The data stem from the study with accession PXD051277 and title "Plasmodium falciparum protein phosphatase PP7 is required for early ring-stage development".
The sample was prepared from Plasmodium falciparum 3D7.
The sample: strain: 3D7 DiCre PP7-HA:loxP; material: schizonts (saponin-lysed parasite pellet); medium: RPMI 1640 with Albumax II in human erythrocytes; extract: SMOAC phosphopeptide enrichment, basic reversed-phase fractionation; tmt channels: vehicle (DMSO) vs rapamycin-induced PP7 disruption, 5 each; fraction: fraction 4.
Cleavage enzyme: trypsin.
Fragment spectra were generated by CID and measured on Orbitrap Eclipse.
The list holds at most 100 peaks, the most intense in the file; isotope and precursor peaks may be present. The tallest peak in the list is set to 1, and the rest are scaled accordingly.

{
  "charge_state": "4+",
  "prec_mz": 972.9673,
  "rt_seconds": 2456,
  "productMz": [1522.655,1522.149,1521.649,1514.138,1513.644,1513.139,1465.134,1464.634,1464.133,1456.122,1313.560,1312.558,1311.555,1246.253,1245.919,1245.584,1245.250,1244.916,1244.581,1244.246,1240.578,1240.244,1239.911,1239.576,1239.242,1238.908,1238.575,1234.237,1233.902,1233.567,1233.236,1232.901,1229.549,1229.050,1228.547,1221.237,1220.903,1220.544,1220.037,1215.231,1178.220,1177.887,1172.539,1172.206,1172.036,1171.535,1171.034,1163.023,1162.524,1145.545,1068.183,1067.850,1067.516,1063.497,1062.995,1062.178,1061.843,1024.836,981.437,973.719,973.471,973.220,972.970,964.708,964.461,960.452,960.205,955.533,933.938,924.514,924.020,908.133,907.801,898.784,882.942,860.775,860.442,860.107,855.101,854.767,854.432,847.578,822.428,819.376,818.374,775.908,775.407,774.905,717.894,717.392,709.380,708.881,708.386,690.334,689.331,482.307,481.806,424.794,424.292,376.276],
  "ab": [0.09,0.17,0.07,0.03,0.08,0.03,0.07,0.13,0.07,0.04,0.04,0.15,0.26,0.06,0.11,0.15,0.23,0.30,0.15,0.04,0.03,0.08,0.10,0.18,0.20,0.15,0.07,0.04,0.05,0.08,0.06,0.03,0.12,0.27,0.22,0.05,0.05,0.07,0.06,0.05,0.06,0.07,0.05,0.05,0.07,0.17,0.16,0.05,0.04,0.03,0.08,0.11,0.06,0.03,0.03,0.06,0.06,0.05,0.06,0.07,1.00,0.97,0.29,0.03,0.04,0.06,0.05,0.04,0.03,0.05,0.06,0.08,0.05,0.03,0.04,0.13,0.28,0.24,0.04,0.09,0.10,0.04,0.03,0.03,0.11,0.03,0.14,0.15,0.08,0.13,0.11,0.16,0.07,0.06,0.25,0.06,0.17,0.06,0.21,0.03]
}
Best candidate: [TMT6plex]-EGSADEYSQDNNNNK[TMT6plex]TDDQNNDDNK[TMT6plex]K[TMT6plex]
Posterior probability: 99%
Mods: a TMT 6/10/11-plex tag on the N-terminus, a TMT 6/10/11-plex tag on K15, a TMT 6/10/11-plex tag on K25 and a TMT 6/10/11-plex tag on K26; Chemical formula: C146[13C]16H254N42[15N]4O64; Monoisotopic mass: 3887.8453 Da; Error: -1.3 ppm; Matched intensity: 69%; Measured neutral mass: 3887.840 Da; Order not shown by the fragments: E1-D5, S8-D10, N11-K15, T16-D17, Q19-D22, N24-K25
Peak annotations: y(1) = 376.276 | y(3)^2 = 424.292 | y(3)^2+i = 424.794 | y(4)^2 = 481.806 | y(4)^2+i = 482.307 | b(5) = 689.331 | b(5)+i = 690.334 | y(8)-18^2 = 708.386 | y(8)-17^2 = 708.881 | y(8)-17^2+i = 709.380 | y(8)^2 = 717.392 | y(8)^2+i = 717.894 | y(9)^2 = 774.905 | y(9)^2+i = 775.407 | y(9)^2+2i = 775.908 | b(6) = 818.374 | b(6)+i = 819.376 | y(3) = 847.578 | y(16)^3 = 860.107 | y(16)^3+i = 860.442 | y(16)^3+2i = 860.775 | y(11)^2 = 882.942 | parent^4 = 972.970 | parent^4+i = 973.220 | parent^4+2i = 973.471 | parent^4+3i = 973.719 | b(7) = 981.437 | b(15)^2 = 1062.995 | b(15)^2+i = 1063.497 | y(21)^3 = 1067.516 | y(21)^3+i = 1067.850 | y(21)^3+2i = 1068.183 | b(17)-17^2 = 1162.524 | b(17)-17^2+i = 1163.023 | b(17)^2 = 1171.034 | b(17)^2+i = 1171.535 | b(17)^2+2i = 1172.036 | b(17)^2+3i = 1172.539 | b(18)-17^2 = 1220.037 | b(18)-17^2+i = 1220.544 | b(18)^2 = 1228.547 | b(18)^2+i = 1229.050 | b(18)^2+2i = 1229.549 | b(10) = 1311.555 | b(10)+i = 1312.558 | b(10)+2i = 1313.560 | b(22)^2 = 1464.133 | b(22)^2+i = 1464.634 | b(22)^2+2i = 1465.134 | b(23)-17^2 = 1513.139 | b(23)-17^2+i = 1513.644 | b(23)-17^2+2i = 1514.138 | b(23)^2 = 1521.649 | b(23)^2+i = 1522.149 | b(23)^2+2i = 1522.655